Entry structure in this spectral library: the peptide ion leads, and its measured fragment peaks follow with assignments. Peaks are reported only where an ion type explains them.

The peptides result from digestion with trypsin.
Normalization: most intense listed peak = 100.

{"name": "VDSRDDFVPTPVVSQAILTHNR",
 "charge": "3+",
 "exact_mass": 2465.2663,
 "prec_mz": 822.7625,
 "ms2": [[175.119, 15, "y1"], [527.268, 18, "y4"], [640.352, 26, "y5"], [667.885, 18, "y12^2"], [753.439, 25, "y6"], [813.393, 12, "b15-NH3^2"], [824.476, 21, "y7"], [835.357, 20, "b7"], [934.426, 100, "b8"], [952.538, 17, "y8"], [1039.568, 40, "y9"], [1104.526, 9, "a10"], [1114.518, 15, "b10-H2O"], [1132.528, 34, "b10"], [1138.639, 21, "y10"], [1328.648, 16, "b12"], [1334.753, 15, "y12"]]}
Match confidence: firm